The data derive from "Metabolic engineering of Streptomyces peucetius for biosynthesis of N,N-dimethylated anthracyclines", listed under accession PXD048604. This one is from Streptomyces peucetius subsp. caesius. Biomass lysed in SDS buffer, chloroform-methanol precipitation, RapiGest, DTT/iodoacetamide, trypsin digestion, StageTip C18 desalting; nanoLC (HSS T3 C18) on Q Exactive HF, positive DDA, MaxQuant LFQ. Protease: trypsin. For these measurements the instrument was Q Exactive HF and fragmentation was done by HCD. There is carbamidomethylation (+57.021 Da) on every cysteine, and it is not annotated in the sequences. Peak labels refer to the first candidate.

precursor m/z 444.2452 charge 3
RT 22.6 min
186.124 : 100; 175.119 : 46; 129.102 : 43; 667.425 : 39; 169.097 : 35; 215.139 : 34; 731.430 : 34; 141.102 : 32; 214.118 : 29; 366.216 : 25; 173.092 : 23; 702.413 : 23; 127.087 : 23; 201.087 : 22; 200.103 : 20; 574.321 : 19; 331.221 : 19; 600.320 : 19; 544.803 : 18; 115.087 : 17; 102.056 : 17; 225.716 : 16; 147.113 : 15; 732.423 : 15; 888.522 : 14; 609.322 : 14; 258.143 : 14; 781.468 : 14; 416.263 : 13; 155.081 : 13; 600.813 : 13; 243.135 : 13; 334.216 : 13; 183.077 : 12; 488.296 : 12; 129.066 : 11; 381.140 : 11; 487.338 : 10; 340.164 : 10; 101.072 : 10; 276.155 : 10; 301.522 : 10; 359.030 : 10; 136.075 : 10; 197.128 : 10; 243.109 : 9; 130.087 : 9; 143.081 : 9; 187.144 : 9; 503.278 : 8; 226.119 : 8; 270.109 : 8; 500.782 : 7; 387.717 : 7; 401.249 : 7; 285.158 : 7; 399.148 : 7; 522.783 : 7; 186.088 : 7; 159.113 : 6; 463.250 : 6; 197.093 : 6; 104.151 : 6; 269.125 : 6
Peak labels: y1-H2O at 129.102 | a2 at 215.139 | y6 at 702.413 | y5 at 574.321 | y11-H2O^2 at 600.320 | y10^2 at 544.803 | imm(E) at 102.056 | y1 at 147.113 | y8 at 888.522 | y11^2 at 609.322 | y2-H2O at 258.143 | y11-NH3^2 at 600.813 | b2 at 243.135 | imm(Q) at 101.072 | y2 at 276.155 | y1-NH3 at 130.087 | y4 at 503.278 | y7^2 at 401.249
Likeliest peptide: IEAESVKAVQEK
Match probability: 99%
Monoisotopic mass: 1329.7140 Da
Precursor error: -0.2 ppm
Explained intensity: 28%
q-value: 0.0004
From protein: Superoxide dismutase, Ni (sodN, A0ABY6IBF2)
Location: 30-41
Taxon: Streptomyces peucetius
Precursor neutral mass: 1329.714 Da
Order taken from the database: A3-E4, V9-Q10